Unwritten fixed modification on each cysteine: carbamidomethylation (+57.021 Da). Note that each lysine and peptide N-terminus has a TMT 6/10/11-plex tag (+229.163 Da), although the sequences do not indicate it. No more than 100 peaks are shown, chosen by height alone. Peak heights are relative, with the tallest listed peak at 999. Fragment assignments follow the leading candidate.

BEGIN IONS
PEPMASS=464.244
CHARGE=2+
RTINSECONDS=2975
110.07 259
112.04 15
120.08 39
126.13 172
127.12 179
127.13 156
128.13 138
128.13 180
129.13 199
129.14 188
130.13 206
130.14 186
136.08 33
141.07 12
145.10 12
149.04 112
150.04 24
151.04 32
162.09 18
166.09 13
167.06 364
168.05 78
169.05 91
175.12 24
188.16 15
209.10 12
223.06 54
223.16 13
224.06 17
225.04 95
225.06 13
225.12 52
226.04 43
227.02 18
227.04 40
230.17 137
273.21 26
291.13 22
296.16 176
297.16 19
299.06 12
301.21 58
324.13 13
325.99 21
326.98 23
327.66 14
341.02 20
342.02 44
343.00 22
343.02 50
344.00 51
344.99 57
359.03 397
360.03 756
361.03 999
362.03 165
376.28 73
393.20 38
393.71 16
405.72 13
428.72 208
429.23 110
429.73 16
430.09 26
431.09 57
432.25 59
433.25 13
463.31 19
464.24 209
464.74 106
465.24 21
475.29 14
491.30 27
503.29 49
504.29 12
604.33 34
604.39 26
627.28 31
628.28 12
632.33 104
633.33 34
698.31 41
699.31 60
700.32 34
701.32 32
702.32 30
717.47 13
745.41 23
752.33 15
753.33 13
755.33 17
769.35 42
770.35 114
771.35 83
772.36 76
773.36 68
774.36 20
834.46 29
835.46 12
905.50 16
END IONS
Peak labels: nothing assigned
Best match: unidentified

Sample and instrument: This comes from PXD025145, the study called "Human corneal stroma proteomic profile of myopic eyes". Organism of origin: Homo sapiens. Experimental condition: run type: fraction series; material: corneal stroma tissue (surgical lenticule); clinical group: myopia; tmt channels: low myopia (3 pools) and high myopia (3 pools); fraction: fraction 2. The proteins were cleaved with trypsin. Acquisition details: instrument Q Exactive, fragmentation HCD.